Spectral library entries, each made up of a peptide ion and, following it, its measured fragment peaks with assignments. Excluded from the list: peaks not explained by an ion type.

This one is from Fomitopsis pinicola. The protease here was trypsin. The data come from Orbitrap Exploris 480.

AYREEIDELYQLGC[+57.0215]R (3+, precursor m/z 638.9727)
m/z:136.0754, RelativeIntensity:100, assignment:imm Y;
m/z:175.1193, RelativeIntensity:36, assignment:y1+;
m/z:392.1725, RelativeIntensity:39, assignment:y3+;
m/z:505.2545, RelativeIntensity:45, assignment:y4+;
m/z:616.2921, RelativeIntensity:19, assignment:y5-NH3+;
m/z:633.3132, RelativeIntensity:37, assignment:y5+;
m/z:762.3716, RelativeIntensity:16, assignment:b6+;
m/z:796.3787, RelativeIntensity:51, assignment:y6+;
m/z:877.4054, RelativeIntensity:31, assignment:b7+;
m/z:1006.4421, RelativeIntensity:72, assignment:b8+;
m/z:1091.5364, RelativeIntensity:16, assignment:a9+;
m/z:1119.5327, RelativeIntensity:32, assignment:b9+
Probability correct: 99%

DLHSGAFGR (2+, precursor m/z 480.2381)
m/z:120.0810, RelativeIntensity:12, assignment:imm F;
m/z:129.1135, RelativeIntensity:2, assignment:imm R;
m/z:158.0928, RelativeIntensity:7, assignment:y1-NH3+;
m/z:175.1186, RelativeIntensity:12, assignment:y1+;
m/z:201.1233, RelativeIntensity:28, assignment:a2+;
m/z:215.1147, RelativeIntensity:3, assignment:y2-NH3+;
m/z:216.0982, RelativeIntensity:3, assignment:internal SGA;
m/z:225.0985, RelativeIntensity:11, assignment:internal HS;
m/z:232.1397, RelativeIntensity:4, assignment:y2+;
m/z:251.1493, RelativeIntensity:8, assignment:internal LH;
m/z:348.1667, RelativeIntensity:15, assignment:b3-H2O+;
m/z:357.1767, RelativeIntensity:33, assignment:y7-H2O++;
m/z:362.1804, RelativeIntensity:4, assignment:y3-NH3+;
m/z:379.2079, RelativeIntensity:3, assignment:y3+;
m/z:413.7179, RelativeIntensity:4, assignment:y8-H2O++;
m/z:422.7252, RelativeIntensity:5, assignment:y8++;
m/z:450.2446, RelativeIntensity:4, assignment:y4+;
m/z:471.2318, RelativeIntensity:5, assignment:parent-H2O++;
m/z:507.2667, RelativeIntensity:35, assignment:y5+;
m/z:576.2890, RelativeIntensity:5, assignment:y6-H2O+;
m/z:577.2754, RelativeIntensity:4, assignment:y6-NH3+;
m/z:594.2990, RelativeIntensity:100, assignment:y6+;
m/z:731.3550, RelativeIntensity:23, assignment:y7+
Probability correct: 99%

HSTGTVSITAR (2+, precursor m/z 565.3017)
m/z:175.1193, RelativeIntensity:30, assignment:y1+;
m/z:197.1037, RelativeIntensity:22, assignment:a2+;
m/z:207.0883, RelativeIntensity:30, assignment:b2-H2O+;
m/z:225.0986, RelativeIntensity:89, assignment:b2+;
m/z:556.2982, RelativeIntensity:36, assignment:parent-H2O++;
m/z:804.4560, RelativeIntensity:39, assignment:y8+;
m/z:887.4870, RelativeIntensity:19, assignment:y9-H2O+;
m/z:905.5054, RelativeIntensity:84, assignment:y9+;
m/z:974.5283, RelativeIntensity:14, assignment:y10-H2O+;
m/z:992.5375, RelativeIntensity:100, assignment:y10+
Probability correct: 99%

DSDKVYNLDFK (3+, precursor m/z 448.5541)
m/z:120.0813, RelativeIntensity:58, assignment:imm F;
m/z:129.1022, RelativeIntensity:100, assignment:y1-H2O+;
m/z:130.0861, RelativeIntensity:21, assignment:y1-NH3+;
m/z:136.0757, RelativeIntensity:82, assignment:imm Y;
m/z:147.1130, RelativeIntensity:36, assignment:y1+;
m/z:175.0713, RelativeIntensity:50, assignment:a2+;
m/z:203.0654, RelativeIntensity:22, assignment:b2+;
m/z:294.1817, RelativeIntensity:67, assignment:y2+;
m/z:409.2062, RelativeIntensity:15, assignment:y3+;
m/z:522.2938, RelativeIntensity:17, assignment:y4+;
m/z:545.2571, RelativeIntensity:18, assignment:b5+;
m/z:619.3082, RelativeIntensity:14, assignment:y5-NH3+;
m/z:636.3365, RelativeIntensity:13, assignment:y5+;
m/z:799.3973, RelativeIntensity:21, assignment:y6+
Probability correct: 99%

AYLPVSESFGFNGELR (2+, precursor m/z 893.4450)
m/z:120.0810, RelativeIntensity:5, assignment:imm F;
m/z:136.0761, RelativeIntensity:10, assignment:imm Y;
m/z:169.1335, RelativeIntensity:57, assignment:internal PV-CO;
m/z:175.1190, RelativeIntensity:12, assignment:y1+;
m/z:183.1494, RelativeIntensity:4, assignment:internal LP-CO;
m/z:197.1282, RelativeIntensity:28, assignment:internal PV;
m/z:207.1128, RelativeIntensity:53, assignment:a2+;
m/z:211.1434, RelativeIntensity:9, assignment:internal LP;
m/z:235.1077, RelativeIntensity:76, assignment:b2+;
m/z:266.1498, RelativeIntensity:7, assignment:internal PVS-H2O;
m/z:284.1599, RelativeIntensity:17, assignment:internal PVS;
m/z:288.2042, RelativeIntensity:11, assignment:y2+;
m/z:348.1928, RelativeIntensity:10, assignment:b3+;
m/z:413.2025, RelativeIntensity:10, assignment:internal PVSE;
m/z:445.2470, RelativeIntensity:3, assignment:b4+;
m/z:474.2625, RelativeIntensity:5, assignment:y4+;
m/z:588.3100, RelativeIntensity:10, assignment:y5+;
m/z:710.8494, RelativeIntensity:4, assignment:y13-H2O++;
m/z:719.8530, RelativeIntensity:23, assignment:y13++;
m/z:735.3777, RelativeIntensity:5, assignment:y6+;
m/z:776.3953, RelativeIntensity:6, assignment:y14++;
m/z:792.4001, RelativeIntensity:37, assignment:y7+;
m/z:939.4728, RelativeIntensity:23, assignment:y8+;
m/z:1026.4974, RelativeIntensity:45, assignment:y9+;
m/z:1155.5376, RelativeIntensity:22, assignment:y10+;
m/z:1224.5714, RelativeIntensity:4, assignment:y11-H2O+;
m/z:1225.5682, RelativeIntensity:5, assignment:y11-H2O+ isotope;
m/z:1242.5742, RelativeIntensity:86, assignment:y11+;
m/z:1341.6414, RelativeIntensity:28, assignment:y12+;
m/z:1438.6996, RelativeIntensity:100, assignment:y13+
Probability correct: 99%